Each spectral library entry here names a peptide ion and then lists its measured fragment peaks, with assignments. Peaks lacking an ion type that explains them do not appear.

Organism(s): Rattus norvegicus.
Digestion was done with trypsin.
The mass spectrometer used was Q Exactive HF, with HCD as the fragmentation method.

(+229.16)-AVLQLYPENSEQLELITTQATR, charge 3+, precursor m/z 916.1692
101.072/0.08 <immonium Q>
136.076/0.41 <immonium Y>
175.119/0.16 <y1>
199.108/0.07 <internal PE-CO>
202.083/0.06 <internal NS>
227.103/0.14 <internal PE>
230.170/0.09 <whole tag>
243.134/0.08 <internal LE>
276.167/0.09 <y2>
341.146/0.22 <internal PEN>
347.205/0.16 <y3>
371.192/0.06 <internal EQL>
400.276/0.15 <b2>
428.179/0.13 <internal PENS>
475.263/0.14 <y4>
513.360/0.18 <b3>
557.223/0.14 <internal PENSE>
576.311/0.24 <y5>
641.421/0.60 <b4>
677.359/0.73 <y6>
685.281/0.28 <internal PENSEQ>
754.504/1.00 <b5>
790.442/0.52 <y7>
903.528/0.42 <y8>
1032.571/0.50 <y9>
1143.670/0.11 <b8>
1145.654/0.30 <y10>
1257.697/0.09 <b9>
1273.715/0.17 <y11>
1402.761/0.10 <y12>
1473.788/0.09 <b11>
1829.929/0.11 <y16>
Match confidence: confident, 99%

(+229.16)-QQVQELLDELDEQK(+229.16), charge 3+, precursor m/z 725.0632
102.055/0.11 <immonium E>
230.170/0.76 <whole tag>
358.159/0.17 <internal LDE>
376.276/0.79 <y1>
486.287/0.20 <b2>
487.304/0.13 <y2-NH3>
504.335/0.49 <y2>
585.356/0.45 <b3>
615.367/0.16 <y3-H2O>
633.379/0.40 <y3>
713.415/0.34 <b4>
748.403/0.75 <y4>
842.458/1.00 <b5>
861.488/0.23 <y5>
955.542/0.52 <b6>
1068.618/0.18 <b7>
1183.650/0.13 <b8>
1312.685/0.10 <b9>
Match confidence: confident, 99%

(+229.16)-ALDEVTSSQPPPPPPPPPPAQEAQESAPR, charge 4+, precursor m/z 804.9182
101.071/0.17 <immonium Q>
175.119/0.21 <y1>
195.113/0.34 <internal PP>
216.098/0.18 <internal SQ>
230.171/0.26 <whole tag>
292.166/0.93 <internal PPP>
389.219/0.46 <internal PPPP>
486.276/0.18 <internal PPPPP>
529.324/0.29 <b3>
583.325/0.18 <internal PPPPPP>
640.817/0.49 <y12++>
658.362/0.92 <b4>
687.344/0.21 <y6>
689.342/0.65 <y13++>
737.869/0.84 <y14++>
757.430/1.00 <b5>
786.394/0.72 <y15++>
834.922/0.69 <y16++>
840.469/0.21 <b6-H2O>
858.477/0.44 <b6>
883.448/0.42 <y17++>
887.418/0.23 <y8>
927.501/0.17 <b7-H2O>
931.976/0.38 <y18++>
945.506/0.21 <b7>
1014.533/0.22 <b8-H2O>
1032.542/0.20 <b8>
1142.597/0.39 <b9-H2O>
1160.603/0.57 <b9>
1183.574/0.56 <y11>
1280.630/0.66 <y12>
1377.678/0.38 <y13>
1474.731/0.24 <y14>
Match confidence: confident, 99%

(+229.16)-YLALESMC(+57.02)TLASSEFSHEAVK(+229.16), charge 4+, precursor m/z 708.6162
102.055/0.23 <immonium E>
104.053/0.67 <immonium M>
110.072/0.15 <immonium H>
120.081/0.57 <immonium F>
133.043/0.26 <immonium C(cam)>
136.076/0.21 <immonium Y>
230.170/0.30 <whole tag>
376.276/1.00 <y1>
406.744/0.19 <y5++>
450.263/0.11 <y6++>
475.346/0.30 <y2>
506.320/0.18 <b2>
523.797/0.13 <y7++>
546.382/0.58 <y3>
577.356/0.78 <b3>
631.834/0.19 <y9++>
690.442/0.65 <b4>
701.862/0.10 <y11-H2O++>
710.868/0.90 <y11++>
767.409/0.40 <y12++>
812.482/0.30 <y5>
817.935/0.34 <y13++>
819.484/0.68 <b5>
888.503/0.58 <b6-H2O>
897.947/0.21 <y14++>
899.518/0.25 <y6>
906.515/0.83 <b6>
1019.548/0.18 <b7-H2O>
1037.548/0.18 <b7>
1046.588/0.11 <y7>
1262.676/0.12 <y9>
Match confidence: confident, 99%

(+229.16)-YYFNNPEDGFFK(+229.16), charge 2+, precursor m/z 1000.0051
120.081/0.17 <immonium F>
136.076/0.06 <immonium Y>
230.170/0.86 <whole tag>
365.238/0.19 <a1>
376.276/0.56 <y1>
393.233/0.48 <b1>
523.345/0.28 <y2>
528.303/0.09 <a2>
556.297/0.41 <b2>
670.415/0.09 <y3>
675.376/0.08 <a3>
703.367/0.25 <b3>
727.435/1.00 <y4>
817.410/0.32 <b4>
842.465/0.19 <y5>
903.462/0.13 <a5>
931.453/0.51 <b5>
971.504/0.07 <y6>
991.495/0.46 <precursor-NH3++>
1050.543/0.05 <y7-H2O>
1068.559/0.59 <y7>
1157.552/0.08 <b7>
1182.599/0.13 <y8>
1272.574/0.47 <b8>
1296.645/0.14 <y9>
1443.710/0.12 <y10>
1476.670/0.08 <b10>
1606.786/0.14 <y11>
1623.745/0.05 <b11>
Match confidence: confident, 99%